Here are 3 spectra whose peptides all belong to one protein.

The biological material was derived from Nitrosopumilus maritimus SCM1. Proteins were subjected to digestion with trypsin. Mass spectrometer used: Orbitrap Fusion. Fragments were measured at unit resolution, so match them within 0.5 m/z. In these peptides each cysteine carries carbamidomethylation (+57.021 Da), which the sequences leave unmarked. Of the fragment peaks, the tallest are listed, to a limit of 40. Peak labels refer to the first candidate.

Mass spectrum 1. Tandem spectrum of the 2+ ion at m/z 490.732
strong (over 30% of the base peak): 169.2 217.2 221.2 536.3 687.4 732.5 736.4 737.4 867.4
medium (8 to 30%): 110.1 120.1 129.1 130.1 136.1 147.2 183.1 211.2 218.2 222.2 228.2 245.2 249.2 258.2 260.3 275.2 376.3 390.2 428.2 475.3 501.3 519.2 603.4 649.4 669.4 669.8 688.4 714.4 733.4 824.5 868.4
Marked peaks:
* 147.2 = y1
* 376.3 = y3
* 536.3 = y4
* 649.4 = y5
* 736.4 = y6
* 867.4 = y7
* 245.2 = b2
* 129.1 = y1-H2O
* 519.2 = y4-NH3
* 217.2 = a2
* 737.4 = y6+i
* 868.4 = y7+i
First choice: IMSICNDK (99%)

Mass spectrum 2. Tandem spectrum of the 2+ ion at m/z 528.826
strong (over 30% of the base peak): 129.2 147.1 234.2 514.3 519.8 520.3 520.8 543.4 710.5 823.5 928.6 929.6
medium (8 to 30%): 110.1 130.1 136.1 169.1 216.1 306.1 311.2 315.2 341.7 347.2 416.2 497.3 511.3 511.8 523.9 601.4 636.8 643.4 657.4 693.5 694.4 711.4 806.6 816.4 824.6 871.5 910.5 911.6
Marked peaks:
* 147.1 = y1
* 234.2 = y2
* 347.2 = y3
* 543.4 = y5
* 657.4 = y6
* 871.5 = y8
* 928.6 = y9
* 514.3 = b5
* 710.5 = b7
* 823.5 = b8
* 910.5 = b9
* 129.2 = y1-H2O
* 216.1 = y2-H2O
* 169.1 = b2-NH3
* 497.3 = b5-NH3
* 693.5 = b7-NH3
* 806.6 = b8-NH3
* 520.3 = parent-H2O²⁺
* 711.4 = b7+i
* 824.6 = b8+i
* 911.6 = b9+i
* 929.6 = y9+i
First choice: KGTINPVISK (99%)

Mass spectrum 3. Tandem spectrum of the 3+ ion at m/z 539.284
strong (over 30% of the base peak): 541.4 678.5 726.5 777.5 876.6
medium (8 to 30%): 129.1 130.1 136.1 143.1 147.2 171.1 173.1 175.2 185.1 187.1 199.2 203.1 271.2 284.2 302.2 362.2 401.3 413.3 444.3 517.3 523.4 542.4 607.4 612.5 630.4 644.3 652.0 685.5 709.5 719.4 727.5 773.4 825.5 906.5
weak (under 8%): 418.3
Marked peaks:
* 147.2 = y1
* 444.3 = y4
* 541.4 = y5
* 271.2 = y5²⁺
* 612.5 = y6
* 726.5 = y7
* 825.5 = y8
* 413.3 = y8²⁺
* 129.1 = b2
* 644.3 = b7
* 523.4 = y5-H2O
* 709.5 = y7-NH3
* 773.4 = b8-H2O
* 542.4 = y5+i
* 727.5 = y7+i
First choice: GADSVVDFVNAPPTVK (99%)

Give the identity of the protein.
Alcohol dehydrogenase GroES domain protein (Nmar_0523, A9A206).

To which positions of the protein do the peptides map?
IMSICNDK (235-242), GADSVVDFVNAPPTVK (243-258), KGTINPVISK (314-323).

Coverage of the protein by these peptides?
Residues covered: 34; residues in the protein: 350; coverage: 10%.